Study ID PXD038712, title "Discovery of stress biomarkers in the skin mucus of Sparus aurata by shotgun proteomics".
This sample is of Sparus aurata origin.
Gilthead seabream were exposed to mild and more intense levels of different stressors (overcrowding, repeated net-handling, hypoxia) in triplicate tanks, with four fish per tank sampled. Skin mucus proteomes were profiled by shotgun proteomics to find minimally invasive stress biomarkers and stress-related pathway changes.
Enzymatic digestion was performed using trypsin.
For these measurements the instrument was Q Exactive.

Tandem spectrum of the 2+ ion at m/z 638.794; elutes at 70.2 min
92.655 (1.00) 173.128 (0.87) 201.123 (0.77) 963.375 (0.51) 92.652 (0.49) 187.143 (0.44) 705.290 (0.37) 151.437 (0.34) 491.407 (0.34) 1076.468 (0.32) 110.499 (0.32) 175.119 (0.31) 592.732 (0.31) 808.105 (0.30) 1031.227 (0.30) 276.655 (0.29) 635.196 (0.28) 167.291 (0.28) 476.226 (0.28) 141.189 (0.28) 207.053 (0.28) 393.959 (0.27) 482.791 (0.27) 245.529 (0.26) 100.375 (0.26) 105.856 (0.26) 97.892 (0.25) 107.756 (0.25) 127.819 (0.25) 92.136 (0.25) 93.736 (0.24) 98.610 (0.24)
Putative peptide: SLIEEGGDWDR
Estimated confidence: very strong
Competing matches: none in contention
Mods: none | Elemental formula: C54H81N15O21 | Share of listed intensity explained: 30% | Species: Sparus aurata | Neutral mass: 1275.573 Da
Interpreted peaks:
92.655 (1.00)(n/a) 173.128 (0.87)(a2) 201.123 (0.77)(b2) 963.375 (0.51)(y8) 92.652 (0.49)(n/a) 187.143 (0.44)(n/a) 705.290 (0.37)(y6) 151.437 (0.34)(n/a) 491.407 (0.34)(n/a) 1076.468 (0.32)(y9) 110.499 (0.32)(n/a) 175.119 (0.31)(y1) 592.732 (0.31)(n/a) 808.105 (0.30)(n/a) 1031.227 (0.30)(n/a) 276.655 (0.29)(n/a) 635.196 (0.28)(n/a) 167.291 (0.28)(n/a) 476.226 (0.28)(y3) 141.189 (0.28)(n/a) 207.053 (0.28)(n/a) 393.959 (0.27)(n/a) 482.791 (0.27)(n/a) 245.529 (0.26)(n/a) 100.375 (0.26)(n/a) 105.856 (0.26)(n/a) 97.892 (0.25)(n/a) 107.756 (0.25)(n/a) 127.819 (0.25)(n/a) 92.136 (0.25)(n/a) 93.736 (0.24)(n/a) 98.610 (0.24)(n/a)